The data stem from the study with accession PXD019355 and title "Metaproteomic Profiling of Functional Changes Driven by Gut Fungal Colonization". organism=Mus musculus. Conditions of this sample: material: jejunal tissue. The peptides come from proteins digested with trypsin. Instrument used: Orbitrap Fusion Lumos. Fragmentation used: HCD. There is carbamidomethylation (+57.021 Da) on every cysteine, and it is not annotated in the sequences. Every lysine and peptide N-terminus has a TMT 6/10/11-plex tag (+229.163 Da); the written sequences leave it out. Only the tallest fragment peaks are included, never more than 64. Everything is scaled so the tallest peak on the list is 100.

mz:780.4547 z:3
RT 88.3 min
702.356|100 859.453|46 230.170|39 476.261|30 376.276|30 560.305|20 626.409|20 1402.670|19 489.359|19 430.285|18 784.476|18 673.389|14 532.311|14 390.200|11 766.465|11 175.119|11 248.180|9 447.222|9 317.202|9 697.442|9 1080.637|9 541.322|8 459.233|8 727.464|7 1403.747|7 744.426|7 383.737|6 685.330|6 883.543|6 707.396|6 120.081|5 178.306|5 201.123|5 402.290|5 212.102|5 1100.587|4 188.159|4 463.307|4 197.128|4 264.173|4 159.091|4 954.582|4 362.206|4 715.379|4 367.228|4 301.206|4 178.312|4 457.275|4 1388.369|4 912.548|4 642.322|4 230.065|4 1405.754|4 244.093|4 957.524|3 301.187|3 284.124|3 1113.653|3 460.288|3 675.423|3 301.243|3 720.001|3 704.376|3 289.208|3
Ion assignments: 376.276 [y1], 489.359 [y2], 727.464 [y4], 912.548 [y6], 1080.637 [y8], 317.202 [b1], 430.285 [b2], 626.409 [b4], 697.442 [b5], 784.476 [b6], 883.543 [b7], 954.582 [b8], 532.311 [y8-NH3++], 766.465 [b6-H2O], 289.208 [a1], 402.290 [a2], 120.081 [immonium F], 230.170 [cleaved tag]
Likeliest peptide: SIPVASVATGFPAGQTHLK (firm)
Modified residues: only the fixed ones
Monoisotopic mass: 2338.3415 Da
Mass error: +0.3 ppm
Cleavages seen: 12 of 18
Protein: Deoxyribose-phosphate aldolase (Dera, Q91YP3)
Location: 119-137
Organism: Mus musculus
Termini: one end was not made by the enzyme
Stretches of unproven order: P3-V4, T9-F11, P12-A13, G14-Q15, T16-H17